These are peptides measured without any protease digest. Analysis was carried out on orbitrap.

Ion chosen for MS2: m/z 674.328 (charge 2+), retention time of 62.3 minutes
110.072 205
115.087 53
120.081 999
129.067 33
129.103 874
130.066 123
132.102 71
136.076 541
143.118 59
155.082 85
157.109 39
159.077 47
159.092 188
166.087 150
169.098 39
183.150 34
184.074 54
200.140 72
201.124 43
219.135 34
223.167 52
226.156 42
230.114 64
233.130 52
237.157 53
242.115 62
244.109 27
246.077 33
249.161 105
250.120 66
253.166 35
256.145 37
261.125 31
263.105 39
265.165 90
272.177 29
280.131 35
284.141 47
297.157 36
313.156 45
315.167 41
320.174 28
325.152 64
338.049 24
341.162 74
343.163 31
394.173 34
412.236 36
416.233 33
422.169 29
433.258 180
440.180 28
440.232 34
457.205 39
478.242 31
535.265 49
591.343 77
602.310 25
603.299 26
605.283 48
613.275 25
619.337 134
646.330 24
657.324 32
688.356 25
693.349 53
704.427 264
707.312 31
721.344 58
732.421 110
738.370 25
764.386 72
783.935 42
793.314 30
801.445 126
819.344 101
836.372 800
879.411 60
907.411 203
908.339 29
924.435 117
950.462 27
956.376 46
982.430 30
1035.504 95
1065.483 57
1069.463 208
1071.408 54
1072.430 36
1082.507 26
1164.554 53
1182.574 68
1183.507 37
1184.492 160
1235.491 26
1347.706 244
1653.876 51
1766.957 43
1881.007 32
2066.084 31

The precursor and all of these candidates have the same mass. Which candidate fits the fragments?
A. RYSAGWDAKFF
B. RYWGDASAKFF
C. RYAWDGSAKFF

It's A: RYSAGWDAKFF. The matched b and y ions number 10 for A, 7 for B and 7 for C.

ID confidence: 99%
Peak assignments: immonium F at 120.081; immonium Y at 136.076; immonium W at 159.092; y1 at 166.087; y2 at 313.156; int. DAK at 315.167; b2 at 320.174; b4 at 478.242; b5 at 535.265; a6 at 693.349; b6 at 721.344; b7-NH3 at 819.344; b7 at 836.372; a8 at 879.411; b8 at 907.411; y8-NH3 at 924.435; b9 at 1035.504; b10-H2O at 1164.554; b10 at 1182.574